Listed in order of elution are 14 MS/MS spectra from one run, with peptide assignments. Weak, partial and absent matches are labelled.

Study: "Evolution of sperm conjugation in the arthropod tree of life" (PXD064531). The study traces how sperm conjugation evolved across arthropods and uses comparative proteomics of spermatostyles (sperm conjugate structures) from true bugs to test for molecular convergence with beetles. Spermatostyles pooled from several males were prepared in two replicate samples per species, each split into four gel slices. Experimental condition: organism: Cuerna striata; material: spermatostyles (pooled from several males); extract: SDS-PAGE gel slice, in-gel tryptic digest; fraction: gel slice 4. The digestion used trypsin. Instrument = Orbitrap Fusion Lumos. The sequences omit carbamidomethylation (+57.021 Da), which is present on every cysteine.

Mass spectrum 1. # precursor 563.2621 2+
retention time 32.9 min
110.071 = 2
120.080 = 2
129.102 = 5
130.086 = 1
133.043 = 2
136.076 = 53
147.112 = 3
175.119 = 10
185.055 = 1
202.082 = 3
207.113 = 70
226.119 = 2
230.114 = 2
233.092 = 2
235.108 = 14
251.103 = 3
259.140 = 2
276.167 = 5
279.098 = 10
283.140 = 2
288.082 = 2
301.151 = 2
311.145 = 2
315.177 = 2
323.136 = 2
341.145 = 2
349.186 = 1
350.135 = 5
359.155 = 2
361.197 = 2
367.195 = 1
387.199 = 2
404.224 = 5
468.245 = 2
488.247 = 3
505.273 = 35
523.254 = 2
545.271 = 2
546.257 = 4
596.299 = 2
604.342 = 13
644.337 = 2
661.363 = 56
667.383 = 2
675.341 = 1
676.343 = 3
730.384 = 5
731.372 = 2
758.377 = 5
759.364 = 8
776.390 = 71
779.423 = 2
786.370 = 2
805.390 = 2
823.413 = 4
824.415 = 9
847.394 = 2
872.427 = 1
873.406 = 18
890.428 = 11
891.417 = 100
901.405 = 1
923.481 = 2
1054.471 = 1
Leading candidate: AYDN(deam)GVTQTR
How sure: confident
Lower-ranked matches: -
Fragment ions:
175.119	y(1) +R
276.167	y(2) +T
404.224	y(3) +Q
505.273	y(4) +T
604.342	y(5) +V
661.363	y(6) +G
776.390	y(7) +N(deam)
891.417	y(8) +D
1054.471	y(9) +Y
235.108	b(2) +AY
350.135	b(3) +D
259.140	y(2)-NH3
387.199	y(3)-NH3
488.247	y(4)-NH3
644.337	y(6)-NH3
758.377	y(7)-H2O
759.364	y(7)-NH3
873.406	y(8)-H2O
207.113	a(2)
230.114	internal TQ
251.103	internal YD-CO
279.098	internal YD
288.082	internal DN(deam)G
136.076	Imm-Y

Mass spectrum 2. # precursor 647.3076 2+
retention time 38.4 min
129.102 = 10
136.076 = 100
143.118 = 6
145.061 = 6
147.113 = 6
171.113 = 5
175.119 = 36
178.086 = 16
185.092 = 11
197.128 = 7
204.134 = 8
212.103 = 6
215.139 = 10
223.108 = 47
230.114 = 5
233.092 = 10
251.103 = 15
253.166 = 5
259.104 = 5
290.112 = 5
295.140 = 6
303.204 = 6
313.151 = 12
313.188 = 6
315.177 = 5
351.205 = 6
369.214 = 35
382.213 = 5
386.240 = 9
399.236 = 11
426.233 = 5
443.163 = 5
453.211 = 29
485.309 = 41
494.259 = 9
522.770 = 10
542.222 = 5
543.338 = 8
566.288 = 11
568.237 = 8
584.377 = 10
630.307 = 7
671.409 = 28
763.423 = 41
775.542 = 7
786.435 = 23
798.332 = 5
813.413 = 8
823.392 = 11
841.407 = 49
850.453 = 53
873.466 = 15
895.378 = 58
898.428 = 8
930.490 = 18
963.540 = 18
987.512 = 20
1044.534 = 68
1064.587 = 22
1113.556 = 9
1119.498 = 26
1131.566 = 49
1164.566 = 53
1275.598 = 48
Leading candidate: ELRPTEDYDR
How sure: confident
Lower-ranked matches: -
Fragment ions:
175.119	y(1) +R
453.211	y(3) +YD
568.237	y(4) +D
798.332	y(6) +TE
895.378	y(7) +P
1164.566	y(9) +LR
399.236	b(3) +ELR
841.407	b(7)
1119.498	b(9) +YD
382.213	b(3)-NH3
823.392	b(7)-H2O
215.139	a(2)
813.413	a(7)
136.076	Imm-Y

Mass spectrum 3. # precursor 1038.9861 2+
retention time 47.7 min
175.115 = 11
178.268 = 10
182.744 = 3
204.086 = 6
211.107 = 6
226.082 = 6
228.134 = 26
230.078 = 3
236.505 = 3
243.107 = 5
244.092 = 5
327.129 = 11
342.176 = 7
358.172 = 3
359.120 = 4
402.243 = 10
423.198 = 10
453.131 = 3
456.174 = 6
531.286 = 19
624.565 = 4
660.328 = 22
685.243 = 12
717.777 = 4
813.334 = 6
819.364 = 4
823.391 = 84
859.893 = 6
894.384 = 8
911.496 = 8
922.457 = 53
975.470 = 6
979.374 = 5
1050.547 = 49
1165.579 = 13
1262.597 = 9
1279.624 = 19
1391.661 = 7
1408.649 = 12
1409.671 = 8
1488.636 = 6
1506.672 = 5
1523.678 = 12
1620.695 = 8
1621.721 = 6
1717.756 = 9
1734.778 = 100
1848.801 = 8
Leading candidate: VQNPNDENDKVYEENLR selected as M+1
How sure: confident
Lower-ranked matches: -
Fragment ions:
175.115	y(1) +R
402.243	y(3) +NL
531.286	y(4) +E
660.328	y(5) +E
823.391	y(6) +Y
922.457	y(7) +V
1050.547	y(8) +K
1165.579	y(9) +D
1279.624	y(10) +N
1408.649	y(11) +E
1523.678	y(12) +D
819.364	y(13)(2+) +N
1734.778	y(14) +P
1848.801	y(15) +N
228.134	b(2) +VQ
342.176	b(3) +N
1262.597	y(10)-NH3
1391.661	y(11)-NH3
1506.672	y(12)-NH3
1620.695	y(13)-NH3
1717.756	y(14)-NH3
211.107	b(2)-NH3
226.082	internal EN-H2O
230.078	internal ND
243.107	internal QN
244.092	internal EN
327.129	internal PND
358.172	internal NDK
359.120	internal NDE
685.243	internal PNDEND

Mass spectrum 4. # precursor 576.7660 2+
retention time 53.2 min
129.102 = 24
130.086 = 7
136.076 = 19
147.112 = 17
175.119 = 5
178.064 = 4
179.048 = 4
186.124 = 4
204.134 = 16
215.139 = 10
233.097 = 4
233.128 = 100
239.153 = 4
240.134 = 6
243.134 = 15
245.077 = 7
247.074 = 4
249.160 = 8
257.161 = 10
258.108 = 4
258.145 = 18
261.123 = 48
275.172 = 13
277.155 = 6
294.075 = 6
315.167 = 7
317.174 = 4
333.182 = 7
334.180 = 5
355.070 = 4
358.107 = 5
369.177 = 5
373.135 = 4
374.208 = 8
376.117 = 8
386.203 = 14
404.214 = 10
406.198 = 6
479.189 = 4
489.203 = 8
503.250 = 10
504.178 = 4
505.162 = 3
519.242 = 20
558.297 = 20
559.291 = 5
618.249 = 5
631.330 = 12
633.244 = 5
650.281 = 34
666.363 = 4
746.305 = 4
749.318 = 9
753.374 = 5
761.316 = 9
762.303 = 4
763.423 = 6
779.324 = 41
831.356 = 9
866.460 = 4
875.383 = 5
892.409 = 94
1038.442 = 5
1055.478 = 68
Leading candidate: PYLEMDEQK
How sure: confident
Lower-ranked matches: -
Fragment ions:
147.112	y(1) +K
275.172	y(2) +Q
404.214	y(3) +E
519.242	y(4) +D
650.281	y(5) +M
779.324	y(6) +E
892.409	y(7) +L
1055.478	y(8) +Y
261.123	b(2) +PY
374.208	b(3) +L
503.250	b(4) +E
749.318	b(6) +MD
129.102	y(1)-H2O
130.086	y(1)-NH3
257.161	y(2)-H2O
258.145	y(2)-NH3
386.203	y(3)-H2O
761.316	y(6)-H2O
762.303	y(6)-NH3
875.383	y(7)-NH3
1038.442	y(8)-NH3
233.128	a(2)
215.139	internal LE-CO
243.134	internal LE
245.077	internal DE
247.074	internal MD
249.160	internal YL-CO
258.108	internal EQ
277.155	internal YL
358.107	internal EMD-H2O
373.135	internal DEQ
376.117	internal EMD
406.198	internal YLE
489.203	internal LEMD
504.178	internal MDEQ
505.162	internal EMDE
136.076	Imm-Y

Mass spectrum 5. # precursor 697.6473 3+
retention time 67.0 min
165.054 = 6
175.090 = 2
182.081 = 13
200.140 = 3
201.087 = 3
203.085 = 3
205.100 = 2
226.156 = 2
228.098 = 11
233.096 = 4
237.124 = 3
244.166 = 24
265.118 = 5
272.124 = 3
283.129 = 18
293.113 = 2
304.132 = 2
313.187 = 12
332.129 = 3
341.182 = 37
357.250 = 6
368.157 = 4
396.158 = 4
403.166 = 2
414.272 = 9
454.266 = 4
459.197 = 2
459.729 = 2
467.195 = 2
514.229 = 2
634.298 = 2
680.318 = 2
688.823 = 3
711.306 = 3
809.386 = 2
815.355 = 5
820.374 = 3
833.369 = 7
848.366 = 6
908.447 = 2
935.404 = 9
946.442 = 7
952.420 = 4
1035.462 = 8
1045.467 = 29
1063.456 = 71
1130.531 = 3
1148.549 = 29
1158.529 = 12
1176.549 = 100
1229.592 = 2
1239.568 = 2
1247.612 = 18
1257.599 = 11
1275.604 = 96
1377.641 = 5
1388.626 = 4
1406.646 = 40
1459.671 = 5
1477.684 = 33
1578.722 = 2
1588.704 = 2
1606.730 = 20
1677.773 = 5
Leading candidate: TEHTQNHSQIVMAEAMTY
How sure: confident
Lower-ranked matches: -
Fragment ions:
182.081	y(1) +Y
283.129	y(2) +T
368.157	b(3) +TEH
711.306	b(6) +TQN
848.366	b(7) +H
935.404	b(8) +S
1063.456	b(9) +Q
1176.549	b(10) +I
1275.604	b(11) +V
1406.646	b(12) +M
1477.684	b(13) +A
1606.730	b(14) +E
1677.773	b(15) +A
265.118	y(2)-H2O
396.158	y(3)-H2O
467.195	y(4)-H2O
459.197	b(8)-H2O(2+)
1158.529	b(10)-H2O
1257.599	b(11)-H2O
1388.626	b(12)-H2O
1459.671	b(13)-H2O
1588.704	b(14)-H2O
820.374	a(7)
1035.462	a(9)
1148.549	a(10)
1247.612	a(11)
175.090	internal MA-CO
201.087	internal AE
203.085	internal MA
205.100	internal MT-CO
233.096	internal MT
272.124	internal AEA
304.132	internal AMT
332.129	internal MAE
403.166	internal MAEA

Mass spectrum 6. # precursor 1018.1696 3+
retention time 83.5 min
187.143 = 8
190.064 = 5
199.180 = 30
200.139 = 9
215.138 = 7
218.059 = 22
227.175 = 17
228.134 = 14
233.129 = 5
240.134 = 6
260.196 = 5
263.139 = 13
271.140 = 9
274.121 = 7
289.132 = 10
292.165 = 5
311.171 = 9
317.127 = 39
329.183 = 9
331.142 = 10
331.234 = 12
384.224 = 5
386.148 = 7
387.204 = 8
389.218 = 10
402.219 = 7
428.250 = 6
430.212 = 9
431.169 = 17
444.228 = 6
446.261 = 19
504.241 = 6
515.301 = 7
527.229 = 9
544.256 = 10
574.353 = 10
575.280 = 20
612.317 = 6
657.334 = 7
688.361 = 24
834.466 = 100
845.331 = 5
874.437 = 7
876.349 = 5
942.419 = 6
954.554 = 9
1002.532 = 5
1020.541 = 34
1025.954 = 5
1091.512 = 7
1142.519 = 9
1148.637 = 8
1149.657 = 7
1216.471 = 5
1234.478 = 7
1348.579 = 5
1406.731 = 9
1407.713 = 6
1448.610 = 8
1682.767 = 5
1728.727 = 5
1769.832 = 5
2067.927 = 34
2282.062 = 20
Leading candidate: ILCGVNITLGQNSCDEEKWPYKDAIK selected as M+1
How sure: confident
Lower-ranked matches: -
Fragment ions:
260.196	y(2) +IK
331.234	y(3) +A
446.261	y(4) +D
574.353	y(5) +K
834.466	y(7) +PY
1020.541	y(8) +W
1148.637	y(9) +K
1406.731	y(11) +EE
2067.927	y(17)
2282.062	y(19) +TL
227.175	b(2) +IL
387.204	b(3) +C
444.228	b(4) +G
657.334	b(6) +VN
428.250	y(4)-H2O
1002.532	y(8)-H2O
1025.954	y(17)-NH3(2+)
199.180	a(2)
187.143	internal IT-CO
190.064	internal CG-CO
200.139	internal NI-CO
215.138	internal IT
218.059	internal CG
228.134	internal NI
271.140	internal GVN
274.121	internal LC
292.165	internal YK
317.127	internal CGV
331.142	internal LCG
384.224	internal GVNI
389.218	internal PYK
430.212	internal LCGV
431.169	internal CGVN
504.241	internal PYKD
575.280	internal PYKDA
688.361	internal PYKDAI

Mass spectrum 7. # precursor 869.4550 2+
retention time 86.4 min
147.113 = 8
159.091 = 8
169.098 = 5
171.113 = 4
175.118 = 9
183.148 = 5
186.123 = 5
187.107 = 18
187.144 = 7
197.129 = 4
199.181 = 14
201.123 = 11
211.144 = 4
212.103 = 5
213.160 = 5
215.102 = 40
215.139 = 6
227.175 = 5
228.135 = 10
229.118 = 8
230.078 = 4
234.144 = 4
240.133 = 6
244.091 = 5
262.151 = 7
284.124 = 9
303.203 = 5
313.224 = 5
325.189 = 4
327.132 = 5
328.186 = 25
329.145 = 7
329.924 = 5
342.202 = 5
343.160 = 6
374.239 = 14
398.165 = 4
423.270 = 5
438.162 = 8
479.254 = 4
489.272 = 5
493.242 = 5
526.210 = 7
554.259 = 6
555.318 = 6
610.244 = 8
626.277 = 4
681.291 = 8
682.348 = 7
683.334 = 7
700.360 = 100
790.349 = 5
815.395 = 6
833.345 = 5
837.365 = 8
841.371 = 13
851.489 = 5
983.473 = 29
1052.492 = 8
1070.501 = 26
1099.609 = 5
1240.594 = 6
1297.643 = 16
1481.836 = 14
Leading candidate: unassigned

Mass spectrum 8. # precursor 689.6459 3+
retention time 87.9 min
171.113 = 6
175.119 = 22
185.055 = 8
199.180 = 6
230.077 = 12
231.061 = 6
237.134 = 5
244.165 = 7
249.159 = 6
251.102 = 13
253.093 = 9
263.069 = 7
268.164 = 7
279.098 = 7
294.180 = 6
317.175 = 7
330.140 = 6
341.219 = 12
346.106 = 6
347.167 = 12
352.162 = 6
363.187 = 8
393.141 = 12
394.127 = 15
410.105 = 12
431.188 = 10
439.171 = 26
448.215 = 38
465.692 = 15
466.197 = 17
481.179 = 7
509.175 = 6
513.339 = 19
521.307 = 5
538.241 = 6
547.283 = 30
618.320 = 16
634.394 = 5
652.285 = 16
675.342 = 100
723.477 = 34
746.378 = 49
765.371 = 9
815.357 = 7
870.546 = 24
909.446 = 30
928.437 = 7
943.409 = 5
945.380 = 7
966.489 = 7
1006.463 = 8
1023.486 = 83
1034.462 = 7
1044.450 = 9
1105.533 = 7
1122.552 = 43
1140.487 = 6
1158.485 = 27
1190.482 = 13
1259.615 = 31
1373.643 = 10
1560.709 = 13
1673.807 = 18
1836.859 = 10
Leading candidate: N(deam)DYIWDHVNYAGAVTGDR
How sure: fairly confident
Lower-ranked matches: -
Fragment ions:
175.119	y(1) +R
347.167	y(3) +GD
448.215	y(4) +T
547.283	y(5) +V
618.320	y(6) +A
675.342	y(7) +G
746.378	y(8) +A
909.446	y(9) +Y
1023.486	y(10) +N
1122.552	y(11) +V
1259.615	y(12) +H
1560.709	y(14) +WD
1673.807	y(15) +I
1836.859	y(16) +Y
231.061	b(2) +N(deam)D
394.127	b(3) +Y
945.380	b(7)
1044.450	b(8) +V
1158.485	b(9) +N
330.140	y(3)-NH3
431.188	y(4)-NH3
1006.463	y(10)-NH3
1105.533	y(11)-NH3
171.113	internal AV
237.134	internal HV
251.102	internal DY-CO
253.093	internal DH
279.098	internal DY
352.162	internal DHV
439.171	internal WDH
538.241	internal WDHV

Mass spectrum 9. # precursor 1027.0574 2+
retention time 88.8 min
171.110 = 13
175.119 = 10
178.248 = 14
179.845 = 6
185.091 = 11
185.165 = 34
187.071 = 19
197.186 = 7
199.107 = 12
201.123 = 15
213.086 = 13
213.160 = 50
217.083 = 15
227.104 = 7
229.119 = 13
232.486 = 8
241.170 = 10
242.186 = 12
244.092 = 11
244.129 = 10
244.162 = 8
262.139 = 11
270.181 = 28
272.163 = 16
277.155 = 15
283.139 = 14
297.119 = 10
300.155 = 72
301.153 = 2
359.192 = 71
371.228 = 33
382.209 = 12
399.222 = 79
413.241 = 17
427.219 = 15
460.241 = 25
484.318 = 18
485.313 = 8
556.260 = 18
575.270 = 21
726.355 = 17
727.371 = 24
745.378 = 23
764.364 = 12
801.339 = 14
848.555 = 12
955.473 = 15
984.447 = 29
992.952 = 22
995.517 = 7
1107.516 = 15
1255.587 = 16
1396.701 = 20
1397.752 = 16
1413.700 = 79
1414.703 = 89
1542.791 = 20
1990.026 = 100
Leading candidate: VLGEIKPTLDELGIDTPDK
How sure: confident
Lower-ranked matches: -
Fragment ions:
262.139	y(2) +DK
359.192	y(3) +P
460.241	y(4) +T
575.270	y(5) +D
745.378	y(7) +GI
1413.700	y(13)
213.160	b(2) +VL
270.181	b(3) +G
399.222	b(4) +E
244.129	y(2)-H2O
727.371	y(7)-H2O
1396.701	y(13)-NH3
185.165	a(2)
242.186	a(3)
371.228	a(4)
300.155	internal LGE
413.241	internal LGEI
427.219	internal PTLD
556.260	internal PTLDE
1414.703	y(13) isotope

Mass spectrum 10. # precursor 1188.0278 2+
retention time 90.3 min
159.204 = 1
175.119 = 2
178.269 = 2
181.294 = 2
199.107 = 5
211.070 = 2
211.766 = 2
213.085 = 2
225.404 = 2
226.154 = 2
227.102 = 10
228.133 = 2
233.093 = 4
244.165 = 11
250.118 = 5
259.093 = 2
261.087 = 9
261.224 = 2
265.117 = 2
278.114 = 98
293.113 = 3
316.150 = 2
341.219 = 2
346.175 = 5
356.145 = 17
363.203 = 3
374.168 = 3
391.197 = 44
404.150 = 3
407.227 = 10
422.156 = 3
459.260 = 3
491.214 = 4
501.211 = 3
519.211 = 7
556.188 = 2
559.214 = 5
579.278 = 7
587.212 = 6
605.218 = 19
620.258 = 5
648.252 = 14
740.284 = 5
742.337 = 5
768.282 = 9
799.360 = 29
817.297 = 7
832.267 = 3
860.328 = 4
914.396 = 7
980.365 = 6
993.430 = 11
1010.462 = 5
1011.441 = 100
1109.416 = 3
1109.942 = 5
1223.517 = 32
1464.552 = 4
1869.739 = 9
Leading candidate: YNLLPEEYEPDPN(deam)GYGDYPK selected as M+1
How sure: fairly confident
Lower-ranked matches: -
Fragment ions:
244.165	y(2) +PK
407.227	y(3) +Y
579.278	y(5) +GD
742.337	y(6) +Y
799.360	y(7) +G
914.396	y(8) +N(deam)
1011.441	y(9) +P
1223.517	y(11) +PD
278.114	b(2) +YN
391.197	b(3) +L
226.154	y(2)-H2O
993.430	y(9)-H2O
261.087	b(2)-NH3
374.168	b(3)-NH3
250.118	a(2)
363.203	a(3)
199.107	internal PE-CO
213.085	internal PD
227.102	internal PE
228.133	internal NL
259.093	internal EE
265.117	internal EY-CO
293.113	internal EY
341.219	internal NLL
356.145	internal PEE
422.156	internal EEY
519.211	internal PEEY
605.218	internal PN(deam)GYGD
648.252	internal PEEYE

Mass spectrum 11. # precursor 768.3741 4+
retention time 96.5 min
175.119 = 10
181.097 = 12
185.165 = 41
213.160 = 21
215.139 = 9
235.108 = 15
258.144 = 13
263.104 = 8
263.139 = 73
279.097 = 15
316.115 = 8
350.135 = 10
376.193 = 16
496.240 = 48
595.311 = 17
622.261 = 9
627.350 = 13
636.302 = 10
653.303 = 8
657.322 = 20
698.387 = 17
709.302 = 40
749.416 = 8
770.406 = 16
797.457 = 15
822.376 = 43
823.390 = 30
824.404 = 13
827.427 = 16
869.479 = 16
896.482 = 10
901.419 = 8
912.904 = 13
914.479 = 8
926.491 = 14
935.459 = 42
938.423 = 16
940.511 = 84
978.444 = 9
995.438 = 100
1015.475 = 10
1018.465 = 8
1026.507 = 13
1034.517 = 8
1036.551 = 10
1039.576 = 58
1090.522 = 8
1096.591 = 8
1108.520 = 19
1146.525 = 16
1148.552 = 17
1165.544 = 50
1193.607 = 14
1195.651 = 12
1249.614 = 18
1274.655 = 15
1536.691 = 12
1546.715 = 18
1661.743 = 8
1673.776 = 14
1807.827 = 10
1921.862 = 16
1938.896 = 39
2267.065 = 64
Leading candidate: VLYDAEISQIHQSVTDTNVILSMDNSR with a sodium ion in place of a proton (+21.982 Da) (unlocalised)
How sure: fairly confident
Lower-ranked matches: -
Fragment ions:
175.119	y(1) +R
376.193	y(3) +NS
622.261	y(5) +MD
822.376	y(7) +LS
935.459	y(8) +I
1249.614	y(11) +TNV
1673.776	y(15)
901.419	y(16)(2+) +Q
1938.896	y(17) +H
1090.522	y(19)(2+) +QI
2267.065	y(20) +S
213.160	b(2) +VL
1921.862	y(17)-NH3
185.165	a(2)
316.115	internal DAE
350.135	internal YDA

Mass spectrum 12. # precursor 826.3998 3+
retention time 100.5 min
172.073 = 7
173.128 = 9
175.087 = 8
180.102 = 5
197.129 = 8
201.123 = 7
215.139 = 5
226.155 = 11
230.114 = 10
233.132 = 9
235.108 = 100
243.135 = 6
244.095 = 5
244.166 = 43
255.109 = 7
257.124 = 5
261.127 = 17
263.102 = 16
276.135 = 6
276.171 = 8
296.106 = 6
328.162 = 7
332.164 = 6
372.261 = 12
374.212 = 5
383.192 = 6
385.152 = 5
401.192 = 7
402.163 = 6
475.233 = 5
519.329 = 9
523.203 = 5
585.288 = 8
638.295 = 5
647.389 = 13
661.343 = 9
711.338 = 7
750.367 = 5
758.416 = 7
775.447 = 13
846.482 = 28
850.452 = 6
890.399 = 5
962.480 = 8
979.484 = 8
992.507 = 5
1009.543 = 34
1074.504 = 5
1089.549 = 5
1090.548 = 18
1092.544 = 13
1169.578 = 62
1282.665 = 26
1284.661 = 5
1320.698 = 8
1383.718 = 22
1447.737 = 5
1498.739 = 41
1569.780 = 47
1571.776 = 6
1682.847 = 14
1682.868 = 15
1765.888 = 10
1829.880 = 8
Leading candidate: DFN(deam)GNLMLADTLCYAQQFKPK selected as M+2
How sure: tentative
Lower-ranked matches: DFNGNLMLADTLCYAQQFKPK selected as M+3 - doubtful; DFNGN(deam)LMLADTLCYAQQFKPK selected as M+2 - doubtful
The 1 Da shift has two readings: isotope or deamidation.
Fragment ions for the first candidate:
244.166	y(2) +PK
372.261	y(3) +K
519.329	y(4) +F
647.389	y(5) +Q
775.447	y(6) +Q
846.482	y(7) +A
1009.543	y(8) +Y
1169.578	y(9) +C
585.288	y(9)(2+)
1282.665	y(10) +L
1383.718	y(11) +T
1498.739	y(12) +D
1569.780	y(13) +A
1682.847	y(14) +L
263.102	b(2) +DF
226.155	y(2)-H2O
758.416	y(6)-NH3
235.108	a(2)
172.073	internal GN
197.129	internal TL-H2O
215.139	internal TL
257.124	internal QQ
276.135	internal QF
276.171	internal FK
328.162	internal AQQ
475.233	internal AQQF

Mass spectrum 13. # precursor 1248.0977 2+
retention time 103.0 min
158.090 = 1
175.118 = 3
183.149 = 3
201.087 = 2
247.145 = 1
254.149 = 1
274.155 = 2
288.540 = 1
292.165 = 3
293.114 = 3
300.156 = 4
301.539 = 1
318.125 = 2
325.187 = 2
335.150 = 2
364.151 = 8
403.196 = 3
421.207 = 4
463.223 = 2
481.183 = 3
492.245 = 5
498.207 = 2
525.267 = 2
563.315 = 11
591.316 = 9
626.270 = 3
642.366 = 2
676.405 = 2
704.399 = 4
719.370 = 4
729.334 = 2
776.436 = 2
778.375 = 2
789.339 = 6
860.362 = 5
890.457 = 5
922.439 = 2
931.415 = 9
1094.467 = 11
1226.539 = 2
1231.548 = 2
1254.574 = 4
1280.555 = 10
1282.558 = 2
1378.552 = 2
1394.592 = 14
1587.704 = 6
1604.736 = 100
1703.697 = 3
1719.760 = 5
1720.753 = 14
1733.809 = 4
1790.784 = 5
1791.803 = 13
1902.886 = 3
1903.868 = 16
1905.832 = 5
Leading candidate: KYEAVLADPLNWYAAYQYCR selected as M+1
How sure: confident
Lower-ranked matches: -
Fragment ions:
175.118	y(1) +R
335.150	y(2) +C
498.207	y(3) +Y
626.270	y(4) +Q
789.339	y(5) +Y
860.362	y(6) +A
931.415	y(7) +A
1094.467	y(8) +Y
1280.555	y(9) +W
1394.592	y(10) +N
1604.736	y(12) +PL
1719.760	y(13) +D
1790.784	y(14) +A
1903.868	y(15) +L
292.165	b(2) +KY
421.207	b(3) +E
492.245	b(4) +A
591.316	b(5) +V
704.399	b(6) +L
890.457	b(8) +AD
158.090	y(1)-NH3
318.125	y(2)-NH3
481.183	y(3)-NH3
1587.704	y(12)-NH3
274.155	b(2)-H2O
403.196	b(3)-H2O
563.315	a(5)
676.405	a(6)
201.087	internal EA
293.114	internal YE
300.156	internal EAV
325.187	internal PLN
364.151	internal YEA
1720.753	y(13) isotope
1791.803	y(14) isotope

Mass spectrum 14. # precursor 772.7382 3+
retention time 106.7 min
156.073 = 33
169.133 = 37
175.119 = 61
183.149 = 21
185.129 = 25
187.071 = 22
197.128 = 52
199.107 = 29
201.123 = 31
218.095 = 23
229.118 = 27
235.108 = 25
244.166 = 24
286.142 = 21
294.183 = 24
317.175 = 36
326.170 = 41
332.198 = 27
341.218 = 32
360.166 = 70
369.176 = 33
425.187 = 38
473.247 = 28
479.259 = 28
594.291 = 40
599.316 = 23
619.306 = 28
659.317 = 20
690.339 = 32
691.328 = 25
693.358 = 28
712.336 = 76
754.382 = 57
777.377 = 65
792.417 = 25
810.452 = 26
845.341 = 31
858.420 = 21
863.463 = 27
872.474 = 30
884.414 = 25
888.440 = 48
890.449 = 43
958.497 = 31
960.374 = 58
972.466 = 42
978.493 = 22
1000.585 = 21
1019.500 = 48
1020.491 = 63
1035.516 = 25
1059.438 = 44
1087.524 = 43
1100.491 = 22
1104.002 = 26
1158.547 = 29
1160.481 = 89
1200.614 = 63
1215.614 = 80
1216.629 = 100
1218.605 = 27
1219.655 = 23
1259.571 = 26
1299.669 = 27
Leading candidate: LSGWVDTQVIPVELSASDLER selected as M+2
How sure: fairly confident
Lower-ranked matches: -
Fragment ions:
175.119	y(1) +R
619.306	y(5)
690.339	y(6) +A
777.377	y(7) +S
890.449	y(8) +L
1019.500	y(9) +E
1215.614	y(11) +PV
201.123	b(2) +LS
599.316	y(11)-H2O(2+)